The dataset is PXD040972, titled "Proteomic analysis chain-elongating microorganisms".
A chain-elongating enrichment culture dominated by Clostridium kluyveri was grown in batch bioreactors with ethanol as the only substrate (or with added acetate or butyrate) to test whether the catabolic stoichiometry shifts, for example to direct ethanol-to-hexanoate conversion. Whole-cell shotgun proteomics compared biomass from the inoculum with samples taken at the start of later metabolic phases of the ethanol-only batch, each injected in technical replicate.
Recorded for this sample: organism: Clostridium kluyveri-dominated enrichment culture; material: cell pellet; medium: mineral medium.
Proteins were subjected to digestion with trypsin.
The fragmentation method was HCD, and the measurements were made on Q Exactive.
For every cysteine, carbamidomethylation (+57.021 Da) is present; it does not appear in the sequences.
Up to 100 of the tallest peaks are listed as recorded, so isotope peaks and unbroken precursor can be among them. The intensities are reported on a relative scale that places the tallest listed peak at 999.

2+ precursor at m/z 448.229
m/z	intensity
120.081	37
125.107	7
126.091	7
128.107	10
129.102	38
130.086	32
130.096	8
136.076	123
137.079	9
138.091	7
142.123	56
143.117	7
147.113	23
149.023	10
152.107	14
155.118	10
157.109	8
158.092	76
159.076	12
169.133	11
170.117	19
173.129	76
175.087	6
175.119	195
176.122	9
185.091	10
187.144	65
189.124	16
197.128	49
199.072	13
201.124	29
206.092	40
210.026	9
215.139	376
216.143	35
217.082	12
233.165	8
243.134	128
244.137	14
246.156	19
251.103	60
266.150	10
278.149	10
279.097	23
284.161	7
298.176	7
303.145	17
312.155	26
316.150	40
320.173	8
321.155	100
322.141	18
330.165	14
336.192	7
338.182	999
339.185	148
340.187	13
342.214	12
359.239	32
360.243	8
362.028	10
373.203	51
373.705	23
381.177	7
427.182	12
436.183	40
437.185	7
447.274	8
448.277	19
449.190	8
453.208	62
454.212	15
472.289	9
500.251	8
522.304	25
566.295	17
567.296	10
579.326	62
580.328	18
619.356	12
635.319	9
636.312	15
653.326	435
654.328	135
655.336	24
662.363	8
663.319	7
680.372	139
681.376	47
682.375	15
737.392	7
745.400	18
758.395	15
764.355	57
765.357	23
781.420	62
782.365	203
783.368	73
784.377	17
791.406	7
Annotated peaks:
175.119: y1 +R
338.182: y2 +Y
453.208: y3 +D
566.295: y4 +I
653.326: y5 +S
782.365: y6 +E
243.134: b2 +IE
330.165: b3 +S
157.109: y1-H2O
158.092: y1-NH3
320.173: y2-H2O
321.155: y2-NH3
436.183: y3-NH3
635.319: y5-H2O
764.355: y6-H2O
312.155: b3-H2O
215.139: a2
173.129: internal-SI-CO
199.072: internal-ES-H2O
201.124: internal-SI
217.082: internal-ES
251.103: internal-DY-CO
279.097: internal-DY
316.150: internal-SID
136.076: immonium Y
137.079: immonium Y 13C
176.122: y1 13C
216.143: a2 13C
244.137: b2 13C
339.185: y2 13C
340.187: y2 13C2
437.185: y3-NH3 13C
454.212: y3 13C
567.296: y4 13C
654.328: y5 13C
655.336: y5 13C2
765.357: y6-H2O 13C
783.368: y6 13C
784.377: y6 13C2
Top candidate: IESIDYR, high
Theoretical neutral mass: 894.4447 Da
Explained intensity: 74%
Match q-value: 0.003
Residues the ladder does not order: none
Probably co-isolated: ITTGYLAR (2+, m/z 447.76): y2 246.156, y3 359.239, y4 522.304, y5 579.326, y6 680.372, y7 781.420